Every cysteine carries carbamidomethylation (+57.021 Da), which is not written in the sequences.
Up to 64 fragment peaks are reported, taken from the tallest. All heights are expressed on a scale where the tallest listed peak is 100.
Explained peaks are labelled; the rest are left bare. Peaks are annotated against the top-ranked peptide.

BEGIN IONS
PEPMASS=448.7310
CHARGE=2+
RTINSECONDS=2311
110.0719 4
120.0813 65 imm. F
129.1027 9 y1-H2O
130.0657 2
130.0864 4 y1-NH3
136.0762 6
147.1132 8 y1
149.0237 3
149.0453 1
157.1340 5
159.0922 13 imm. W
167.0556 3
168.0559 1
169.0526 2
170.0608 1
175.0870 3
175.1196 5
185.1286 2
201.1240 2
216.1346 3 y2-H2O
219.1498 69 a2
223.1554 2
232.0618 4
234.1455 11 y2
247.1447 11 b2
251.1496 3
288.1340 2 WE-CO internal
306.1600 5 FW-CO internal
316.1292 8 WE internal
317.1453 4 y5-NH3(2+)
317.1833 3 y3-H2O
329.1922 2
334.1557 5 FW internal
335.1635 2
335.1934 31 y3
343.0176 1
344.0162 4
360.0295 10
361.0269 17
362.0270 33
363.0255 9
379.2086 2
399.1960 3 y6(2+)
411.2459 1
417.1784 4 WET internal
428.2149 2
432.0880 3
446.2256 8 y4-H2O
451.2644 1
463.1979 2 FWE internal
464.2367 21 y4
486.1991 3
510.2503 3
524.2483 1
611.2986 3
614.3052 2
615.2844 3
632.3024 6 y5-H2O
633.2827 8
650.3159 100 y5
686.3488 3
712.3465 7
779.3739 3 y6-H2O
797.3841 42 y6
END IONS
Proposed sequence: VFWETSK
Chance of being right: 0.99
Alternatives: none close
PTMs: none
Monoisotopic mass: 895.4440 Da
Precursor mass error: +3.9 ppm
Explained intensity: 72%
Bond coverage: 6 of 6
Taxon: Homo sapiens

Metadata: Organism: Homo sapiens. Fragmentation by HCD.